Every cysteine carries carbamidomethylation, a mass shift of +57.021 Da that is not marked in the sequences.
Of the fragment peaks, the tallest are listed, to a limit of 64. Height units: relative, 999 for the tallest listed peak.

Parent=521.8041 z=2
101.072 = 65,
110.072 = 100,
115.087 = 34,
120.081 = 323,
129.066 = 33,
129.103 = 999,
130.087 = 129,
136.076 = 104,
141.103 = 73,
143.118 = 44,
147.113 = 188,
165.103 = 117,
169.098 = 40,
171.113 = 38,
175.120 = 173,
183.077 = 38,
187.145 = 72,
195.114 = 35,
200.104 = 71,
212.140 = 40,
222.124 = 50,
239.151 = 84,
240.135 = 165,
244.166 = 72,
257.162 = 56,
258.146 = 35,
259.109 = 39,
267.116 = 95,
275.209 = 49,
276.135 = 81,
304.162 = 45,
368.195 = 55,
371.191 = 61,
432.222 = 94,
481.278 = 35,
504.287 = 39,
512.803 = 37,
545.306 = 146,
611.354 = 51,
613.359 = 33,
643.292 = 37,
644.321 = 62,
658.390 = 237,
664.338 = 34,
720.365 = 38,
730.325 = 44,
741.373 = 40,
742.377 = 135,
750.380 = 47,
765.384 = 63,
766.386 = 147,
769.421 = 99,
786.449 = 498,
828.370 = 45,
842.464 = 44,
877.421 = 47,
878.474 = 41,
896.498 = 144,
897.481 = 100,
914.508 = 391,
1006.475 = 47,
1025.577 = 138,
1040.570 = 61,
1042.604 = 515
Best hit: KQQLLQER
Reliability: confident, 99%
PTMs: none | Precursor mass error: +0.5 ppm | Explained intensity: 42% | Cleavages seen: 7 of 7 | Source protein: TATA box-binding protein-associated factor RNA polymerase I subunit C (Taf1c, Q6PDZ2) | Organism: Mus musculus | Measured neutral mass: 1041.594 Da
Annotation: 101.07 Imm-Q; 175.12 y1; 239.15 b2-18; 240.14 b2-17; 257.16 b2; 304.16 y2; 368.20 b3-17; 371.19 int(LQE); 432.22 y3; 481.28 b4-17; 512.80 precursor-18(2+); 545.31 y4; 658.39 y5; 769.42 y6-17; 786.45 y6; 896.50 y7-18; 897.48 y7-17; 914.51 y7; 1042.60 precursor

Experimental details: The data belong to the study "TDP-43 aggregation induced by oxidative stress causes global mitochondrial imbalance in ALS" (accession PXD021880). The sample is from Mus musculus. Proteolytic enzyme: trypsin. MS/MS acquired on Q Exactive HF. Charge deconvolution was applied to those fragments whose charge was readable.